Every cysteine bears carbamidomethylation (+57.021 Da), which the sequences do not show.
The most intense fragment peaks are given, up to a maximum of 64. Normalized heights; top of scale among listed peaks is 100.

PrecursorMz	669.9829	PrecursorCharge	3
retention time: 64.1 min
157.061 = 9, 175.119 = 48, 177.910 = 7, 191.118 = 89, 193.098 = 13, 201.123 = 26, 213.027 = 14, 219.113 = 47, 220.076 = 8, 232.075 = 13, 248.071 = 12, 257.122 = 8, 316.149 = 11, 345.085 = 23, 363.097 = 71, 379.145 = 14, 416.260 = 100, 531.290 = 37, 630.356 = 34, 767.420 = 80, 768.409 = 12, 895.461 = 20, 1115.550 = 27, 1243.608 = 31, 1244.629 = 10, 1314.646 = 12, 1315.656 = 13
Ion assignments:
175.119	y1
416.260	y4
531.290	y5
630.356	y6
767.420	y7
895.461	y8
1115.550	y10
1243.608	y12
1314.646	y13
219.113	b2
379.145	b3
191.118	a2
220.076	internal-CS-28
232.075	internal-AC
248.071	internal-CS
257.122	internal-AGAG
316.149	internal-SDI
345.085	internal-CSD-18
363.097	internal-CSD
1315.656	y13 13C
Interpretation: FACSDIAGAGYQHVDGAIR [near certain]
Mods: only the fixed ones
Elemental formula: C86H130N26O28S
Precursor error: +0.0 ppm
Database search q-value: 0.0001
Measured neutral mass: 2006.927 Da

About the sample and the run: The sample material stems from Microbacterium sp. LEw-1055. Protein digestion was performed with trypsin. MS used: Q Exactive HF.